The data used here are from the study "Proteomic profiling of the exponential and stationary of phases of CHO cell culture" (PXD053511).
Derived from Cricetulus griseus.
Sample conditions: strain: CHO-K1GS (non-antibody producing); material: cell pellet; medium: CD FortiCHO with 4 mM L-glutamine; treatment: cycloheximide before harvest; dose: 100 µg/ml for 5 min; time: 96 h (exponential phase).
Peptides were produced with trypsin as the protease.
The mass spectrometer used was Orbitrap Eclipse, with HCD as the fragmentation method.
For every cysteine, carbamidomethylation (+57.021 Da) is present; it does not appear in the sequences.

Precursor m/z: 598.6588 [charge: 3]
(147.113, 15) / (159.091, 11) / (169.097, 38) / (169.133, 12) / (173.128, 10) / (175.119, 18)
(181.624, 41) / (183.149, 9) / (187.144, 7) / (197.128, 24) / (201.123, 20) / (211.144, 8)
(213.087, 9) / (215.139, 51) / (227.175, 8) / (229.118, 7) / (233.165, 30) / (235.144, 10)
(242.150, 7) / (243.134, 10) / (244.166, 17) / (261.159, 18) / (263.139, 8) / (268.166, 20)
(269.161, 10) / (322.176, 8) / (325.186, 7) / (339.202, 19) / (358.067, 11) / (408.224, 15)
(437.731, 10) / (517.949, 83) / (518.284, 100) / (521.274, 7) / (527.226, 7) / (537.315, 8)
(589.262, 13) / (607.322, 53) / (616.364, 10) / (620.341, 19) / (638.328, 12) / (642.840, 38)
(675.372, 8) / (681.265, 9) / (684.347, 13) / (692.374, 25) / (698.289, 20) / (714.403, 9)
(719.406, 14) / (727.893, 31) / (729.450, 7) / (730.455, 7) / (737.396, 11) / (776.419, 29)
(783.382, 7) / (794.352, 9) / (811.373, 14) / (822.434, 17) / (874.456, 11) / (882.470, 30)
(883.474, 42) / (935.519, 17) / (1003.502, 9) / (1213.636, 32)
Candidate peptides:
- ELPAVAPLEHVFTGWK - 99%
Mods: none
Calculated monoisotopic mass: 1792.9512 Da
Backbone bonds with an ion: 10 of 15
From protein: U3 small nucleolar RNA-associated protein 14 homolog B (LOC100758539, G3IN91)
Residues: 163-178
Neutral mass: 1792.955 Da
Order taken from the database: E1-L2, P7-L8, F12-W15
Ion assignments: {"518.284": "y14+++ 13C", "517.949": "y14+++", "607.322": "y10++", "215.139": "a2", "642.840": "y11++", "1213.636": "y10", "727.893": "y13++", "776.419": "y14++", "692.374": "y12++", "268.166": "int PAV", "339.202": "int PAVA", "147.113": "y1", "638.328": "y5", "874.456": "y7", "159.091": "immonium W", "737.396": "y6", "437.731": "y7++", "243.134": "b2", "1003.502": "y8", "322.176": "b3-H2O", "242.150": "int AVA"}